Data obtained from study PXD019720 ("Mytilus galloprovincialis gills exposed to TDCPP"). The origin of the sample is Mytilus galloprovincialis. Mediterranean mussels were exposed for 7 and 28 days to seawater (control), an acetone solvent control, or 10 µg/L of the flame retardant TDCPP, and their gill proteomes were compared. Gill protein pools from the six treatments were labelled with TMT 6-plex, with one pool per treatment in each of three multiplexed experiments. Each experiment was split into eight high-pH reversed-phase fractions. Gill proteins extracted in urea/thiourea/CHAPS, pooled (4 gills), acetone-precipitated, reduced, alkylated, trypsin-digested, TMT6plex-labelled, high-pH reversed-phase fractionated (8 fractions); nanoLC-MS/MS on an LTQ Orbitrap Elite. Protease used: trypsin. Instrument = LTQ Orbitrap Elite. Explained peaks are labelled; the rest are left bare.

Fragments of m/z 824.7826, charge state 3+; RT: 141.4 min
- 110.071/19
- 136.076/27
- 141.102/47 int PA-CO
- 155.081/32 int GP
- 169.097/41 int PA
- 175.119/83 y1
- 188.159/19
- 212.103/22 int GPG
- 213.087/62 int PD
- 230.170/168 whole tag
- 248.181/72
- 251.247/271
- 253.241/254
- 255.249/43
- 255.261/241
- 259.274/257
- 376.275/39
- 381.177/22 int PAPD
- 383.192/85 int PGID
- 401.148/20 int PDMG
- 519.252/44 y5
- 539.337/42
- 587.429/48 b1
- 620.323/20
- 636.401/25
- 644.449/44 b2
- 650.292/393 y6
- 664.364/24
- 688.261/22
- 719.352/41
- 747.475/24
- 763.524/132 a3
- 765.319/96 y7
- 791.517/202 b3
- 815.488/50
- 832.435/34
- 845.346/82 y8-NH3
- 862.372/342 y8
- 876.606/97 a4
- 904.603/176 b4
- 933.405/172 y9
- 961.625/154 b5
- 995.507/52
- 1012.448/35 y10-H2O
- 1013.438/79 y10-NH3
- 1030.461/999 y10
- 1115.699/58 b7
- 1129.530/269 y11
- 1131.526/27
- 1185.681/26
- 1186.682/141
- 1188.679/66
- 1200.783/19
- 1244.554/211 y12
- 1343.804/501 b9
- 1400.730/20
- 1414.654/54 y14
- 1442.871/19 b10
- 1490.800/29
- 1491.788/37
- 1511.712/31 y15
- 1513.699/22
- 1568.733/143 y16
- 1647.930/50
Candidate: (tmt)-K(tmt)GFIGPGIDVPAPDMGTGER (0.99)
Formula: C104[13C]8H180N26[15N]2O32S | Theoretical neutral mass: 2471.3248 Da | Precursor mass error: +0.5 ppm | Cleavages seen: 16 of 19 | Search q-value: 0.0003 | Protein: glutamate dehydrogenase [NAD(P)(+)] (MGAL_10B037537, A0A8B6DR79) | Protein positions: 196-215 | Order not shown by the fragments: G16-E19